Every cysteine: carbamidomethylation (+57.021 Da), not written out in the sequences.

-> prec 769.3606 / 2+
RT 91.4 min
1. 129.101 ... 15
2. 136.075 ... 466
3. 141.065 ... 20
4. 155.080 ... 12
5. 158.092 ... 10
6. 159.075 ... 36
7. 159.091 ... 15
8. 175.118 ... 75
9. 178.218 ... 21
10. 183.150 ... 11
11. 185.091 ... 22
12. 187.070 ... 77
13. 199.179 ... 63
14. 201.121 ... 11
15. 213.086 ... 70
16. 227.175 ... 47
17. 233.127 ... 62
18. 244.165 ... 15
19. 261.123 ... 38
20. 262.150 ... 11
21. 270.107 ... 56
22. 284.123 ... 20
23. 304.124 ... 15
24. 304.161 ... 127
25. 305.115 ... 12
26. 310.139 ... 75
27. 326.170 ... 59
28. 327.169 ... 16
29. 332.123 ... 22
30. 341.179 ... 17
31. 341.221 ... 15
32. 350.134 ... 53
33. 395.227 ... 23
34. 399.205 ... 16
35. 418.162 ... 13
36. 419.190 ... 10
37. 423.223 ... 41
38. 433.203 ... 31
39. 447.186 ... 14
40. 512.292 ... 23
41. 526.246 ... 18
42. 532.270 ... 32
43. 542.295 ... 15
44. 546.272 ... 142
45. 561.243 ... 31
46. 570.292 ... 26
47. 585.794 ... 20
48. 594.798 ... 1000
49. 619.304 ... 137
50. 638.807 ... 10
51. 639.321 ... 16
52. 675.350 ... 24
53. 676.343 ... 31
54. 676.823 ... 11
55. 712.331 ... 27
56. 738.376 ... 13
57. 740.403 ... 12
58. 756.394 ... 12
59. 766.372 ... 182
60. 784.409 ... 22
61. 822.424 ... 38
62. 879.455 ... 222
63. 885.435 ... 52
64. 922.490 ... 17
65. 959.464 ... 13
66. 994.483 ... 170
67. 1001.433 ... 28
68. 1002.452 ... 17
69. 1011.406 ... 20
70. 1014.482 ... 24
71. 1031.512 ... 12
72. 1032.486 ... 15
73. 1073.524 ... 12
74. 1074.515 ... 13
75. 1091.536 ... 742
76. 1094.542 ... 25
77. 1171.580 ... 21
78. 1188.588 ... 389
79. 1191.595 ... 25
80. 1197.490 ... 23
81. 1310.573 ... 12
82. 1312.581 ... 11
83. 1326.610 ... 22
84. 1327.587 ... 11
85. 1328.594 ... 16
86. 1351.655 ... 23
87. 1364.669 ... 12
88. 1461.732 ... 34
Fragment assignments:
  175.118 y1 +R
  304.161 y2 +E
  433.203 y3 +E
  532.270 y4 +V
  619.304 y5 +S
  766.372 y6 +F
  879.455 y7 +L
  994.483 y8 +D
  1091.536 y9 +P
  546.272 y9^2
  1188.588 y10 +P
  594.798 y10^2
  1351.655 y11 +Y
  187.070 b2 +GE
  350.134 b3 +Y
  447.186 b4 +P
  158.092 y1-NH3
  1073.524 y9-H2O
  1074.515 y9-NH3
  585.794 y10-H2O^2
  332.123 b3-H2O
  159.075 a2
  419.190 a4
  185.091 int. PD-CO
  213.086 int. PD
  233.127 int. YP-CO
  261.123 int. YP
  310.139 int. PPD
  326.170 int. PDL
  423.223 int. PPDL
  570.292 int. PPDLF
  136.075 Y immonium
Proposed peptide: GEYPPDLFSVEER [secure, 99%]
Modifications: none
Mass error: -1.9 ppm
Intensity explained: 79%
Backbone bonds with an ion: 11 of 12
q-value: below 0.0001
Species: Homo sapiens

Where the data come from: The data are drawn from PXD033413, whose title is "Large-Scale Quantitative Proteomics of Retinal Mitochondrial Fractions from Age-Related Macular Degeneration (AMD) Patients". The sample material stems from Homo sapiens. Sample details: material: retinal pigment epithelium, organelle-enriched fraction; clinical group: early AMD (Minnesota Grading System stage 2). Digest: trypsin. MS/MS acquired on Orbitrap Fusion Lumos.